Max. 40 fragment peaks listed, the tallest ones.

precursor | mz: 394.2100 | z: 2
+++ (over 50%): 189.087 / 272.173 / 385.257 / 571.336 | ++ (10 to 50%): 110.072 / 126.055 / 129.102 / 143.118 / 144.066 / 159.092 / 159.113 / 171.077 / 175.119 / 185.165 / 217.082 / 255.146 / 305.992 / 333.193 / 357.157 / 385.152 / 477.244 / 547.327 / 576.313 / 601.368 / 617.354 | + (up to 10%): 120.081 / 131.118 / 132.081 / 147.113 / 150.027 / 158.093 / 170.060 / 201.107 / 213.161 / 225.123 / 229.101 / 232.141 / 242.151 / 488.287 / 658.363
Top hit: DTWLPR (95%)
Mods: none
Molecular formula: C36H54N10O10
Calculated mass: 786.4024 Da
Precursor error: +3.8 ppm
Matched intensity: 52%
Cleavages seen: 4 of 5
From protein: NEDD4-like E3 ubiquitin-protein ligase WWP1 (WWP1, Q9H0M0)
Protein's organism: Homo sapiens
Measured neutral mass: 786.405 Da
Order not shown by the fragments: D1-T2
Labelled peaks:
158.093: y1-NH3
159.092: immonium W
175.119: y1
189.087: a2
217.082: b2
255.146: y2-NH3
272.173: y2
385.152: b3-H2O
385.257: y3
571.336: y4

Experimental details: In terms of species, the sample is from Homo sapiens. The enzyme used for digestion was trypsin. Fragmentation used: HCD.